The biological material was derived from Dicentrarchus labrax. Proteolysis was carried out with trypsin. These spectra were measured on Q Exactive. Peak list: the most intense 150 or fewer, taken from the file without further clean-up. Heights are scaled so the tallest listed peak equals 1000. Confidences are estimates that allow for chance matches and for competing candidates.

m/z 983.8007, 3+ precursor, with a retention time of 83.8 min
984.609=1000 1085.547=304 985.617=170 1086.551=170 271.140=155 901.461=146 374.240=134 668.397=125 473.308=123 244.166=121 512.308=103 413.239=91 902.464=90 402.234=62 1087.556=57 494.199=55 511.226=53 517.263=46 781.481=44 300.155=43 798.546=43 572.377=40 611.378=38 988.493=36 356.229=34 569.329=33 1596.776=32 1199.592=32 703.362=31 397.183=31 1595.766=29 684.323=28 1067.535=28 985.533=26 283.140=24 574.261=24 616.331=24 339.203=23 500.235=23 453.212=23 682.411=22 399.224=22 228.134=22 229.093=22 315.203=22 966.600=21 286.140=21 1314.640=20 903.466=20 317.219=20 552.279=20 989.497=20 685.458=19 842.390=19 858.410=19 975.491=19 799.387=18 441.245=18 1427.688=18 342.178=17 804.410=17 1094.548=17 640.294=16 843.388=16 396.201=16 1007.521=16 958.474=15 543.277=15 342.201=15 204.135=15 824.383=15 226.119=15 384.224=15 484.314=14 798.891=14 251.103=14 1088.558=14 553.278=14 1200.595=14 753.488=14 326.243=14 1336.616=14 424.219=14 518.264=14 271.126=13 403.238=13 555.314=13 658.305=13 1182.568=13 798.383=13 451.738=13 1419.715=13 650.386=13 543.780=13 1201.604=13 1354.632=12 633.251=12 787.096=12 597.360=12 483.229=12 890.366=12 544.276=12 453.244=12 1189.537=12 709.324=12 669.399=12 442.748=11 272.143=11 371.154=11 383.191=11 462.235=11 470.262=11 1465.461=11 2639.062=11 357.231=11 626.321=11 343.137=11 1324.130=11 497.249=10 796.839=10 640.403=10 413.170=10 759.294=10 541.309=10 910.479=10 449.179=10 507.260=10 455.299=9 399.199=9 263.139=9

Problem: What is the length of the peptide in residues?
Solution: Peptide length = 30 residues.

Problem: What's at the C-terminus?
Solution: Lysine, written K.

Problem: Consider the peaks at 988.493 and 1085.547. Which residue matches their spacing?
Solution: They sit 97.054 apart, and that matches proline (P) (residue mass 97.053).

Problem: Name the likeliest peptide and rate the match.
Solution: GVNIGGAGSYVYDTPANNNPSPTSVDSAPK
Estimated probability: 99%

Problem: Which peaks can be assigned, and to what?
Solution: y2+ 244.17, y3+ 315.20, y4+ 402.23, y5+ 517.26, y6+ 616.33, y7+ 703.36, y8+ 804.41, y9+ 901.46, y10+ 988.49, y11+ 1085.55, y11++ 543.28, y12+ 1199.59, y14+ 1427.69, y16+ 1595.77, y16++ 798.38, b3+ 271.14, b4+ 384.22, b5+ 441.25, b8+ 626.32, b11+ 975.49, b14+ 1354.63, y5-NH3+ 500.24, y6-NH3++ 300.16, y11-H2O+ 1067.54, y12-NH3+ 1182.57, b5-NH3+ 424.22, b7-NH3+ 552.28, b10-H2O+ 858.41, b14-H2O+ 1336.62, a4+ 356.23, internal-NI 228.13, internal-NN 229.09, internal-SY 251.10, internal-YV 263.14, internal-PAN 283.14, internal-SPT 286.14, internal-NIGG 342.18, internal-NNN 343.14, internal-DSAP 371.15, internal-PSPT 383.19, internal-PANN 397.18, internal-PANNN 511.23, b3+ isotope 272.14, a4+ isotope 357.23, y4+ isotope 403.24, y5+ isotope 518.26, y11++ isotope 543.78, b7-NH3+ isotope 553.28, y16++ isotope 798.89, y16++ 2nd isotope 799.39, y9+ isotope 902.46, y9+ 2nd isotope 903.47, y10+ isotope 989.50, y11+ isotope 1086.55, y11+ 2nd isotope 1087.56, y11+ 3rd isotope 1088.56, y12+ isotope 1200.60, y12+ 2nd isotope 1201.60, y16+ isotope 1596.78

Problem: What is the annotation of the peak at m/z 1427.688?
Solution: m/z 1427.688 = y14+; the last 14 residues (NNNPSPTSVDSAPK), charge 1+.